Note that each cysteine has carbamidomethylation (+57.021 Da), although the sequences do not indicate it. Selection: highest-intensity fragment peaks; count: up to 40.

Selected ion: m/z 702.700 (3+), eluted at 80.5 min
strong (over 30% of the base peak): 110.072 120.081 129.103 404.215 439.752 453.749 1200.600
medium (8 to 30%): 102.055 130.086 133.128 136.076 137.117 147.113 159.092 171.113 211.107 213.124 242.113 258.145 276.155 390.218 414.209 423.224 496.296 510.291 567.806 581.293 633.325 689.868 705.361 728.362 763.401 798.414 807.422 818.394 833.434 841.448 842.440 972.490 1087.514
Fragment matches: 147.113 is y1 +K; 276.155 is y2 +E; 423.224 is y3 +F; 581.293 is y5 +SA; 728.362 is y6 +F; 841.448 is y7 +L; 972.490 is y8 +M; 1087.514 is y9 +D; 1200.600 is y10 +L; 414.209 is b4; 807.422 is b7 +KQH; 404.215 is b7²⁺; 453.749 is b8²⁺ +V; 510.291 is b9²⁺ +L; 567.806 is b10²⁺ +D; 633.325 is b11²⁺ +M; 689.868 is b12²⁺ +L; 763.401 is b13²⁺ +F; 842.440 is b15²⁺ +SA; 129.103 is y1-H2O; 130.086 is y1-NH3; 258.145 is y2-H2O; 833.434 is b15-H2O²⁺; 102.055 is imm. E; 110.072 is imm. H; 120.081 is imm. F
Rank 1: ARADKQHVLDMLFSAFEK
Estimated confidence: almost certain
PTMs: none | Theoretical neutral mass: 2105.0728 Da | Taxon: Homo sapiens

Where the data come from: The sample comes from Homo sapiens. Experimental condition: extract: whole proteome; method: triplex SILAC (light/medium/heavy), basic reversed-phase fractionation, Q Exactive; silac mix: light DMSO, medium lenalidomide 1 uM, heavy lenalidomide 10 uM; fraction: 10. The protease here was trypsin. Fragment ions were generated by HCD.